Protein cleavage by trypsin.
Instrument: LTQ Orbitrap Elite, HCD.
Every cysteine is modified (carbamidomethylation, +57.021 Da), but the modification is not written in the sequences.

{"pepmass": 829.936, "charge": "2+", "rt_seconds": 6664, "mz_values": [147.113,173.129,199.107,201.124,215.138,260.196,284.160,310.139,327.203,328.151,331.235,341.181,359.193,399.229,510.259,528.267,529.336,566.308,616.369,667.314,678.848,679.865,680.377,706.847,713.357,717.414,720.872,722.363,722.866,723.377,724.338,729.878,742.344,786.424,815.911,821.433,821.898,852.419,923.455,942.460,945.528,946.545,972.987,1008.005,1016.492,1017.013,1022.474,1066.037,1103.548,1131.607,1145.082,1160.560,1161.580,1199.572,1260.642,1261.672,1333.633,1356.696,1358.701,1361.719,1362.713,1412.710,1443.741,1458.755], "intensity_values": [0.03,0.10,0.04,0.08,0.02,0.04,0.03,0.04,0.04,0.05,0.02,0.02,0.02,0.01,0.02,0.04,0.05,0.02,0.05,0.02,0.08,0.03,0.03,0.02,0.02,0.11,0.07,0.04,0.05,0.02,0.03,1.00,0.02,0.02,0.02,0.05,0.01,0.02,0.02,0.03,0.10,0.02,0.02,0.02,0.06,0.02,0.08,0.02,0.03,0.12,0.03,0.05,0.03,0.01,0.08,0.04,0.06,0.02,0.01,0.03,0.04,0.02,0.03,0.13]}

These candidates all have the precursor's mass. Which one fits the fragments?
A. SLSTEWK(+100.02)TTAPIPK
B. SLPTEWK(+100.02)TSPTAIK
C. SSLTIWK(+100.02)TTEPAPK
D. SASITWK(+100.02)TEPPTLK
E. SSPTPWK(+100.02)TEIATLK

Option: B; peptide: SLPTEWK(+100.02)TSPTAIK.

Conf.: near certain
Peak annotations:
147.113	y1
173.129	a2
199.107	int(PT)
201.124	b2
260.196	y2
310.139	int(PTE-H2O)
328.151	int(PTE)
331.235	y3
399.229	b4
510.259	b5-H2O
528.267	b5
529.336	y5
566.308	y9++
616.369	y6
717.414	y7
720.872	y12-H2O++
729.878	y12++
742.344	int(PTEWK(+100.02))
786.424	y13++
821.433	p-NH3++
942.460	b7
945.528	y8
1131.607	y9
1260.642	y10
1458.755	y12